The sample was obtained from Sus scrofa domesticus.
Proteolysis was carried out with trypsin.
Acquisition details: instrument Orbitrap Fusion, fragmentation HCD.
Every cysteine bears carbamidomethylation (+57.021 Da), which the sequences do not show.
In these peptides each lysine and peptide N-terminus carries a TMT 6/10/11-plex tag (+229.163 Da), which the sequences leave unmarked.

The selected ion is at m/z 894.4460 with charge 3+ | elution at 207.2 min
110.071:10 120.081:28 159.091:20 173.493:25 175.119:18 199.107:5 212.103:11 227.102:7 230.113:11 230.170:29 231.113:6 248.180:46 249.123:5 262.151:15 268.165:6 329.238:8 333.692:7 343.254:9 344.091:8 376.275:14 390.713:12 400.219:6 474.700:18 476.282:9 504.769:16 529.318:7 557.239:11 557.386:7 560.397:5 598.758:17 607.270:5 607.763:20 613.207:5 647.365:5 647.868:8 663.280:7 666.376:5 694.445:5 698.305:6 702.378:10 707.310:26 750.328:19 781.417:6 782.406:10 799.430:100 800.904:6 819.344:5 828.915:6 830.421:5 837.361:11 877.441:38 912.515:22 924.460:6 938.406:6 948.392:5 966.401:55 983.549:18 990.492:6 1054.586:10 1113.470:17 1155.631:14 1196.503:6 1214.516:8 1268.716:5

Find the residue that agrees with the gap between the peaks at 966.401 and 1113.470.
The separation is 147.069, consistent with phenylalanine (F) at residue mass 147.068.

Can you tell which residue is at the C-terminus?
It is arginine (R).

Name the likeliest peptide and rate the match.
ASCSDSEFTQALTAALPPESLTR
Match confidence: 99%

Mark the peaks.
175.119 (y(1)) | 476.282 (y(4)) | 702.378 (y(6)) | 799.430 (y(7)) | 400.219 (y(7)^2) | 912.515 (y(8)) | 983.549 (y(9)) | 1054.586 (y(10)) | 1155.631 (y(11)) | 1268.716 (y(12)) | 750.328 (b(5)) | 837.361 (b(6)) | 966.401 (b(7)) | 1113.470 (b(8)) | 1214.516 (b(9)) | 781.417 (y(7)-18) | 782.406 (y(7)-17) | 819.344 (b(6)-18) | 948.392 (b(7)-18) | 1196.503 (b(9)-18) | 938.406 (a(7)) | 199.107 (internal PE-28) | 212.103 (internal TQ-18) | 227.102 (internal PE) | 230.113 (internal TQ) | 231.113 (internal FT-18) | 249.123 (internal FT) | 120.081 (imm F) | 230.170 (whole tag)